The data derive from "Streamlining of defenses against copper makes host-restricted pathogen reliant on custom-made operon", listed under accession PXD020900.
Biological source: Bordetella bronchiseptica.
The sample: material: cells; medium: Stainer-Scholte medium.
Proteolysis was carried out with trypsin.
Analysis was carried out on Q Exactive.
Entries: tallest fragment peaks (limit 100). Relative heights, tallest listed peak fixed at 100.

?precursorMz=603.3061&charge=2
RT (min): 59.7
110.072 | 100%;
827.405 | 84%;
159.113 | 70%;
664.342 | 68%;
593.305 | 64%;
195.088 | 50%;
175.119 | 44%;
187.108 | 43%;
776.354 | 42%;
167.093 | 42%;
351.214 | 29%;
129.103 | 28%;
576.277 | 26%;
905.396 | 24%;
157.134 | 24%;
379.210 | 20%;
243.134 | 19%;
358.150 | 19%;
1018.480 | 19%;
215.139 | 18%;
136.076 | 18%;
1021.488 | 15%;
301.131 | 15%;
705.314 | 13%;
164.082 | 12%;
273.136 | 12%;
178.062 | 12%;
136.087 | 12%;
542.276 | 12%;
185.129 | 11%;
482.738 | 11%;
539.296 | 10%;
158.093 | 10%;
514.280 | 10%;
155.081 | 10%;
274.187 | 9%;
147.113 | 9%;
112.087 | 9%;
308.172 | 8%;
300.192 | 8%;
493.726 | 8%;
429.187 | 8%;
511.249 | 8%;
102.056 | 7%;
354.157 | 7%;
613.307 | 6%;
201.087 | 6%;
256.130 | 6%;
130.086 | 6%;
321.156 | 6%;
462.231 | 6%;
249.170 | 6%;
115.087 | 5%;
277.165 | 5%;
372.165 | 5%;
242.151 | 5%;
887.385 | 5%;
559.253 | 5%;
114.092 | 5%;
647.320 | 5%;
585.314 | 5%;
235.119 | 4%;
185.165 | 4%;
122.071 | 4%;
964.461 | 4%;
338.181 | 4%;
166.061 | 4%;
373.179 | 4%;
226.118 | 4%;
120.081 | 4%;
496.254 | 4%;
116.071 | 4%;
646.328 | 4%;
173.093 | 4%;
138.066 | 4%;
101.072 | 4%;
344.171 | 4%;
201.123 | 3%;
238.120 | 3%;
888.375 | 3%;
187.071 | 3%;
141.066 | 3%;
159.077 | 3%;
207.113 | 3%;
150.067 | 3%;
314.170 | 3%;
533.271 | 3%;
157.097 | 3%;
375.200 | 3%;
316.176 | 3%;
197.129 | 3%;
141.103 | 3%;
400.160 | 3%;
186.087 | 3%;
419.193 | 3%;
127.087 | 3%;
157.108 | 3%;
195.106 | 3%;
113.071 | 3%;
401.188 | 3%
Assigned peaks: 175.119 (y1), 338.181 (y2), 496.254 (y4), 593.305 (y5), 664.342 (y6), 827.405 (y7), 964.461 (y8), 482.738 (y8++), 1021.488 (y9), 511.249 (y9++), 185.129 (b2), 242.151 (b3), 379.210 (b4), 542.276 (b5), 613.307 (b6), 157.108 (y1-H2O), 158.093 (y1-NH3), 321.156 (y2-NH3), 576.277 (y5-NH3), 646.328 (y6-H2O), 647.320 (y6-NH3), 157.134 (a2), 351.214 (a4), 514.280 (a5), 585.314 (a6), 127.087 (int(PG-CO)), 141.066 (int(GT-H2O)), 155.081 (int(PG)), 159.077 (int(GT)), 167.093 (int(GH-CO)), 195.088 (int(GH)), 226.118 (int(APG)), 238.120 (int(PGT-H2O)), 256.130 (int(PGT)), 273.136 (int(HY-CO)), 301.131 (int(HY)), 308.172 (int(LGH)), 358.150 (int(GHY)), 372.165 (int(HYA)), 419.193 (int(PGTY)), 429.187 (int(GHYA)), 110.072 (immonium H), 112.087 (immonium R-NH3), 136.076 (immonium Y)
Peptide: ALGHYAPGTYR
P(correct): 0.99
PTMs: none; Formula: C55H80N16O15; Calculated monoisotopic mass: 1204.5989 Da; Precursor mass error: -1.0 ppm; Intensity explained: 61%; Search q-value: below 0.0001; From protein: Ferritin-like protein (L490_2750, A0ABR4RIY4); Residues: 83-93; Protein's organism: Bordetella bronchiseptica; Residues whose order the peaks leave open: A1-L2, G8-T9